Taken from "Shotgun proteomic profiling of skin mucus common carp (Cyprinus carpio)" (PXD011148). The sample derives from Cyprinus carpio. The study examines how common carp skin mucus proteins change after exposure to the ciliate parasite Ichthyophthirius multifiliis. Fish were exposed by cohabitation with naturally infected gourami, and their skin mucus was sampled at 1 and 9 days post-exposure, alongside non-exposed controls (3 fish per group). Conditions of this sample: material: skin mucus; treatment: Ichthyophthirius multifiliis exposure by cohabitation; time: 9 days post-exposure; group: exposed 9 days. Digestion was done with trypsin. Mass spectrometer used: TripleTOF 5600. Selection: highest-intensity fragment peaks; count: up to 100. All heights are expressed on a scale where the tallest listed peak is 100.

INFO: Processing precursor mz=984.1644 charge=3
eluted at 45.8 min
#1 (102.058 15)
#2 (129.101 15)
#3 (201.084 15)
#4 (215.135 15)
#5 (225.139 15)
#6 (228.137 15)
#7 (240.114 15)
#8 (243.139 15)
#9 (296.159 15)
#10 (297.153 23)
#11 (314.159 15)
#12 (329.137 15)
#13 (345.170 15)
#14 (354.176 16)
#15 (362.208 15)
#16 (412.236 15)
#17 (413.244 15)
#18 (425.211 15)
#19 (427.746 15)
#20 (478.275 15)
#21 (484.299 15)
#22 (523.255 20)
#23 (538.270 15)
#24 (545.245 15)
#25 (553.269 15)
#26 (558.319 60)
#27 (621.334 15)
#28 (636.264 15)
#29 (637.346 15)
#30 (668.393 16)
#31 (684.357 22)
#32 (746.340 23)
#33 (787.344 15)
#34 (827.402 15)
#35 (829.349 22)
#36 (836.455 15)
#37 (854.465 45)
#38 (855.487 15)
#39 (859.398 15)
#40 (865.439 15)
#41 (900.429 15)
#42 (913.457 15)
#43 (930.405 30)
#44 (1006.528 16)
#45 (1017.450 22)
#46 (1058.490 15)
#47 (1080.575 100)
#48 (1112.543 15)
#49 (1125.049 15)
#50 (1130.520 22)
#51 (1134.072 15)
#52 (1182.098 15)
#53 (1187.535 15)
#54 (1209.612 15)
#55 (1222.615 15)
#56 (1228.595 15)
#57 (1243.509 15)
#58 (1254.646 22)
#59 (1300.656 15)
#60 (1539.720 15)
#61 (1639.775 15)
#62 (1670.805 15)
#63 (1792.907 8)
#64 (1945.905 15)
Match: ELAEQLGLSTGEKENAAEPEPAQPVQSK
Confidence: probable
Modified residues: none | Formula: C125H204N34O48 | Calculated monoisotopic mass: 2949.4567 Da | Precursor mass error: +5.0 ppm | Share of listed intensity explained: 46% | Backbone bonds with an ion: 10 of 27 | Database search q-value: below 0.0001 | Protein match: Eukaryotic translation initiation factor 3 subunit G (eif3g, A0A8C1UIH2) | Neutral mass: 2949.471 Da | Order not fixed by the main ion series: E1-E4, Q5-L6, G7-L8, S9-E12, K13-A16, P19-E20, P21-Q23, P24-V25, Q26-K28
Interpreted peaks: [(129.10, "y1-18"), (215.14, "a2"), (228.14, "VQ internal"), (296.16, "b3-18"), (345.17, "y3-17"), (362.21, "y3"), (425.21, "b4-18"), (427.75, "y8(2+)"), (523.26, "PEPAQ internal"), (553.27, "b5-18"), (558.32, "y5"), (621.33, "PAQPVQ internal"), (684.36, "b6"), (827.40, "b16-17(2+)"), (836.46, "b8-18"), (854.47, "b8"), (1080.58, "y10"), (1125.05, "y22-18(2+)"), (1134.07, "y22(2+)"), (1182.10, "y23-17(2+)"), (1209.61, "y11"), (1228.60, "b12"), (1254.65, "y24(2+)"), (1670.81, "b16")]